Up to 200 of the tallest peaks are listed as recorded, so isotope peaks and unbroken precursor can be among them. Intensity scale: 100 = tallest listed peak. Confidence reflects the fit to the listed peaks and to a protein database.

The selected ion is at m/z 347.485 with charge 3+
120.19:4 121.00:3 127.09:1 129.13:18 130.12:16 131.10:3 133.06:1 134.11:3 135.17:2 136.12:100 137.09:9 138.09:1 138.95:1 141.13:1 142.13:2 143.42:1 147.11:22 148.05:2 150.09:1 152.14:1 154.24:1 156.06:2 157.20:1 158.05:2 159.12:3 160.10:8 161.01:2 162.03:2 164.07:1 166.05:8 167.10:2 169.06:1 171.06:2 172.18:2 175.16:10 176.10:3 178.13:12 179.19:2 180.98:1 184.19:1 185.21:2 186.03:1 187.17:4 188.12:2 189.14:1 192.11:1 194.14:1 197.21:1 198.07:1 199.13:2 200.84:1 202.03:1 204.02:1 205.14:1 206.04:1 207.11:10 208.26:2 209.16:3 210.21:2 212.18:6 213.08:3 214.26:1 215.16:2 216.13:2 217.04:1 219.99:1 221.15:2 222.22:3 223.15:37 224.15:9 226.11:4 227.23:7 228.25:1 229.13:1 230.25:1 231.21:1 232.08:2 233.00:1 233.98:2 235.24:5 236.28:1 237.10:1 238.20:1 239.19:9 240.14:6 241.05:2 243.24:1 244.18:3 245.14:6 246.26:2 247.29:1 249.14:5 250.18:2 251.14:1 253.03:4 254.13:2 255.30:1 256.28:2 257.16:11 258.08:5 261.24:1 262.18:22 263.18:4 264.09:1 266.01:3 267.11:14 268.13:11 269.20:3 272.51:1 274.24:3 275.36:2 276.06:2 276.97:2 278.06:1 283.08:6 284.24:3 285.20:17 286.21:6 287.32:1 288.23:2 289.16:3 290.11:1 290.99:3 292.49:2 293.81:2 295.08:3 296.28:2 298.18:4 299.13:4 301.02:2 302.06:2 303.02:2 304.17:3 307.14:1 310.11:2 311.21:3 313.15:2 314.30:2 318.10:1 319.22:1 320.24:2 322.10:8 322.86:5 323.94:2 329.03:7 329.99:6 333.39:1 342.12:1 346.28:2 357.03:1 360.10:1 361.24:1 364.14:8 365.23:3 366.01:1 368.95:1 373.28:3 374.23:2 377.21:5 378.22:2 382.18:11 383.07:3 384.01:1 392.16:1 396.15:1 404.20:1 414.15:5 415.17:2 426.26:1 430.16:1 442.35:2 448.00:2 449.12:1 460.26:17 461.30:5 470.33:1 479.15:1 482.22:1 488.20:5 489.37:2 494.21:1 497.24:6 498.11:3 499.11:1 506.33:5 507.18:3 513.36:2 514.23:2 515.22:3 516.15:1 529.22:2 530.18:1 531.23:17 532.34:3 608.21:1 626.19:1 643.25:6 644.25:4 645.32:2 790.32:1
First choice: SYFHEDDK 95%
Modified residues: none
Chemical formula: C46H61N11O17
Calculated monoisotopic mass: 1039.4247 Da
Bond coverage: 4 of 7
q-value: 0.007
From protein: Triosephosphate isomerase (TPI1, P00942)
Location: 100-107
Taxon: Saccharomyces cerevisiae
Order not fixed by the main ion series: S1-F3, H4-E5
Interpreted peaks:
Imm-Y: 136.12
a2: 223.15
y2: 262.18
y1: 147.11
y1-H2O: 129.13
y5: 643.25
y3: 377.21

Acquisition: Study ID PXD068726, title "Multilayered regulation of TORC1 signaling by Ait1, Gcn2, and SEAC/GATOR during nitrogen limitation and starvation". This sample is of Saccharomyces cerevisiae origin. The peptides come from proteins digested with trypsin. Data were collected on Orbitrap Fusion Lumos. Fragments were measured at unit resolution, so match them within 0.5 m/z.